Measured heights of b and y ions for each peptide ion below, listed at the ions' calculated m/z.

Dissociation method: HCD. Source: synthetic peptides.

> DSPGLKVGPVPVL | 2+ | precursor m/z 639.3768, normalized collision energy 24
132.102:2 <y1+>
203.066:3 <b2+>
231.170:2 <y2+>
328.223:100 <y3+>
357.140:2 <b4+>
470.225:6 <b5+>
475.769:4 <b10++>
524.295:23 <b11++>
538.347:71 <y11++>
573.830:9 <b12++>
581.366:2 <y6+>
680.434:2 <y7+>
697.388:3 <b7+>
754.409:2 <b8+>
808.529:4 <y8+>
950.531:40 <b10+>
978.635:2 <y10+>
1075.687:2 <y11+>
1146.652:1 <b12+>

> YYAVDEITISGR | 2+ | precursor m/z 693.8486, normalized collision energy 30
175.119:3 <y1+>
232.140:3 <y2+>
319.172:10 <y3+>
327.134:56 <b2+>
398.171:39 <b3+>
432.257:8 <y4+>
497.239:2 <b4+>
533.304:25 <y5+>
646.388:19 <y6+>
775.431:26 <y7+>
890.458:79 <y8+>
989.526:48 <y9+>
1060.563:100 <y10+>
1223.627:8 <y11+>

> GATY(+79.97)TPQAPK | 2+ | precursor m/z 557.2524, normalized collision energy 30
129.066:15 <b2+>
147.113:9 <y1+>
230.114:17 <b3+>
244.166:75 <y2+>
315.203:42 <y3+>
443.261:6 <y4+>
473.143:3 <b4+>
493.223:94 <y8++>
528.742:7 <y9++>
540.314:100 <y5+>
574.191:4 <b5+>
641.362:87 <y6+>
671.244:5 <b6+>
799.302:1 <b7+>
870.339:3 <b8+>
884.391:61 <y7+>
985.439:36 <y8+>

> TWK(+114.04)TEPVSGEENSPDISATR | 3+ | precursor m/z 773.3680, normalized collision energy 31
175.119:5 <y1+>
276.167:6 <y2+>
288.134:15 <b2+>
347.204:8 <y3+>
380.203:23 <y7++>
423.719:5 <y8++>
429.211:5 <b6++>
434.236:32 <y4+>
522.261:1 <b8++>
530.272:21 <b3+>
547.320:28 <y5+>
550.772:2 <b9++>
615.293:3 <b10++>
631.320:6 <b4+>
662.347:14 <y6+>
731.344:1 <y14++>
736.836:1 <b12++>
759.400:100 <y7+>
779.871:13 <y15++>
846.432:29 <y8+>
857.415:2 <b6+>
886.392:2 <b15++>
956.484:11 <b7+>
960.474:30 <y9+>
1015.985:3 <y18++>
1043.516:6 <b8+>
1072.493:8 <b19++>
1089.517:13 <y10+>
1100.537:3 <b9+>
1218.560:3 <y11+>
1229.580:2 <b10+>
1275.581:5 <y12+>
1358.622:2 <b11+>
1362.613:8 <y13+>
1559.697:2 <b13+>

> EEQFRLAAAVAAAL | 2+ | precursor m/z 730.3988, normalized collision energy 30
132.102:8 <y1+>
203.139:27 <y2+>
259.092:2 <b2+>
274.176:6 <y3+>
345.213:6 <y4+>
387.151:1 <b3+>
437.725:2 <b7++>
473.243:22 <b8++>
508.762:100 <b9++>
558.296:72 <b10++>
593.814:41 <b11++>
629.333:6 <b12++>
690.321:3 <b5+>
803.405:2 <b6+>
874.442:8 <b7+>
945.479:14 <b8+>
1016.516:57 <b9+>
1115.584:28 <b10+>
1186.621:21 <b11+>
1257.659:14 <b12+>
1328.696:3 <b13+>

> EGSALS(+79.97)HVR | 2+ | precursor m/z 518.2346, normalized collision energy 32
175.119:100 <y1+>
187.071:31 <b2+>
274.103:27 <b3+>
274.187:70 <y2+>
345.140:15 <b4+>
346.168:8 <y5++>
381.687:32 <y6++>
411.246:53 <y3+>
425.203:27 <y7++>
453.713:22 <y8++>
578.245:59 <y4+>
762.366:46 <y6+>
849.398:8 <y7+>
906.419:18 <y8+>

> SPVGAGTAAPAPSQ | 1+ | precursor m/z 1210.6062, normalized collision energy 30
147.076:6 <y1+>
185.092:7 <b2+>
234.108:6 <y2+>
331.161:100 <y3+>
341.182:5 <b4+>
402.198:10 <y4+>
412.219:14 <b5+>
469.241:9 <b6+>
499.251:85 <y5+>
570.288:47 <y6+>
641.325:28 <y7+>
712.362:47 <b9+>
809.415:5 <b10+>
880.452:17 <b11+>
1064.537:4 <b13+>

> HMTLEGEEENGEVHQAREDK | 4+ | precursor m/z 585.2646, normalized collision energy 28
147.113:9 <y1+>
262.140:2 <y2+>
269.107:17 <b2+>
306.644:7 <b5++>
335.155:5 <b6++>
370.154:15 <b3+>
390.195:1 <y10+++>
399.676:2 <b7++>
428.209:2 <y11+++>
442.223:8 <y7++>
483.238:39 <b4+>
491.757:8 <y8++>
514.238:5 <y13+++>
547.283:2 <y4+>
556.278:6 <y9++>
576.259:11 <y15+++>
584.789:100 <y10++>
612.281:47 <b5+>
618.321:2 <y5+>
641.810:70 <y11++>
669.302:38 <b6+>
706.332:60 <y12++>
746.379:7 <y6+>
770.853:64 <y13++>
798.345:40 <b7+>
835.374:8 <y14++>
863.885:22 <y15++>
883.438:6 <y7+>
927.388:19 <b8+>
928.406:10 <y16++>
982.506:2 <y8+>
1056.430:2 <b9+>

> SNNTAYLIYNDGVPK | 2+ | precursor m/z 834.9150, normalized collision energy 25
147.113:3 <y1+>
202.082:19 <b2+>
244.166:100 <y2+>
316.125:9 <b3+>
343.234:4 <y3+>
400.255:10 <y4+>
417.173:24 <b4+>
488.210:20 <b5+>
515.282:5 <y5+>
629.325:21 <y6+>
651.273:14 <b6+>
764.357:18 <b7+>
792.389:91 <y7+>
877.441:16 <b8+>
905.473:69 <y8+>
1018.557:79 <y9+>
1040.505:3 <b9+>
1181.620:91 <y10+>
1252.657:41 <y11+>
1353.705:12 <y12+>
1425.664:10 <b13+>
1467.748:4 <y13+>

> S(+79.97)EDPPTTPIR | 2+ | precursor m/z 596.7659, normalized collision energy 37
175.119:12 <y1+>
297.048:2 <b2+>
342.706:38 <y6++>
385.256:22 <y3+>
391.232:78 <y7++>
412.075:3 <b3+>
486.303:15 <y4+>
587.351:25 <y5+>
684.404:100 <y6+>
781.457:77 <y7+>
896.484:2 <y8+>

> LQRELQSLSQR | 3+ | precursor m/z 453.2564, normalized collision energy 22
175.119:4 <y1+>
242.150:10 <b2+>
252.150:6 <y4++>
295.666:6 <y5++>
303.178:6 <y2+>
320.692:14 <b5++>
359.696:6 <y6++>
384.722:41 <b6++>
390.210:78 <y3+>
428.238:14 <b7++>
484.780:6 <b8++>
503.294:29 <y4+>
527.294:14 <b4+>
528.296:4 <b9++>
558.810:37 <y9++>
590.326:100 <y5+>
592.325:4 <b10++>
622.839:41 <y10++>
640.378:24 <b5+>
718.384:12 <y6+>
768.436:12 <b6+>
855.468:12 <b7+>

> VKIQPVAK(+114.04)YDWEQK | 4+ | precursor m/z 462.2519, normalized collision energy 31
147.113:30 <y1+>
228.171:29 <b2+>
235.160:5 <b4++>
275.171:39 <y2+>
283.687:15 <b5++>
333.221:3 <b6++>
341.255:10 <b3+>
404.214:21 <y3+>
434.695:4 <y6++>
459.898:4 <y10+++>
469.313:42 <b4+>
555.764:37 <y7++>
566.366:24 <b5+>
590.293:63 <y4+>
591.283:73 <y8++>
640.817:5 <y9++>
665.434:3 <b6+>
689.344:30 <y10++>
705.320:52 <y5+>
736.472:2 <b7+>
868.384:100 <y6+>
1110.521:5 <y7+>
1181.559:10 <y8+>

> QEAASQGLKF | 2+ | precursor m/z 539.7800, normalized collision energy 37
166.086:48 <y1+>
258.108:20 <b2+>
294.181:100 <y2+>
329.146:12 <b3+>
400.183:3 <b4+>
407.265:9 <y3+>
457.241:18 <b9++>
464.287:34 <y4+>
592.345:9 <y5+>
672.295:1 <b7+>
679.377:45 <y6+>
750.414:22 <y7+>
821.452:28 <y8+>
913.474:1 <b9+>
950.494:7 <y9+>